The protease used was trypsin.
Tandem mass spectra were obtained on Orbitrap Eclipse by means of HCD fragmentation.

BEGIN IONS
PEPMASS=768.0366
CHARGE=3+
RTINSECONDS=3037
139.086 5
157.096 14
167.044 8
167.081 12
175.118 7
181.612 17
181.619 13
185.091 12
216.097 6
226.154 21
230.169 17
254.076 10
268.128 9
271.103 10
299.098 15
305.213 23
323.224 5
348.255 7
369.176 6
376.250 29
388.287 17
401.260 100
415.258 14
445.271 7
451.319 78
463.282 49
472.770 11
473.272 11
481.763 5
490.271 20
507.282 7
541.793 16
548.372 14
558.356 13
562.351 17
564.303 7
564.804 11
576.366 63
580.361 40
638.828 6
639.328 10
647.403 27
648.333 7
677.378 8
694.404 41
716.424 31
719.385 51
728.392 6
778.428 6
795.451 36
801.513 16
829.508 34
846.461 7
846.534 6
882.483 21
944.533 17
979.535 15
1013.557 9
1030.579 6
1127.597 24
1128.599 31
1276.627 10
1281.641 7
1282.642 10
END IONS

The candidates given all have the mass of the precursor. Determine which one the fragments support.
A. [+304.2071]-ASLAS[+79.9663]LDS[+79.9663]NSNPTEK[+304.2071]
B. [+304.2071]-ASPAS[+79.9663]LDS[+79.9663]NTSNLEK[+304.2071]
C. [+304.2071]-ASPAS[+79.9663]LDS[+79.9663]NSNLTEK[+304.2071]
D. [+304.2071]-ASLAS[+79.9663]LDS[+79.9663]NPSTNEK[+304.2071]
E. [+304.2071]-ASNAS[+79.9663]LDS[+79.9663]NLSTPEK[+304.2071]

Option D: [+304.2071]-ASLAS[+79.9663]LDS[+79.9663]NPSTNEK[+304.2071].

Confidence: 99%
What each peak is: 451.319 y1 | 580.361 y2 | 694.404 y3 | 795.451 y4 | 882.483 y5 | 979.535 y6 | 490.271 y6 2+ | 376.250 b1 | 463.282 b2 | 576.366 b3 | 647.403 b4 | 562.351 y2-H2O | 677.378 y3-NH3 | 778.428 y4-NH3 | 481.763 y6-NH3 2+ | 445.271 b2-H2O | 558.356 b3-H2O | 716.424 b5-H3PO4 | 829.508 b6-H3PO4 | 944.533 b7-H3PO4 | 348.255 a1 | 548.372 a3 | 157.096 int(PS-CO) | 167.081 int(PS-H2O) | 185.091 int(PS) | 216.097 int(TN) | 305.213 whole tag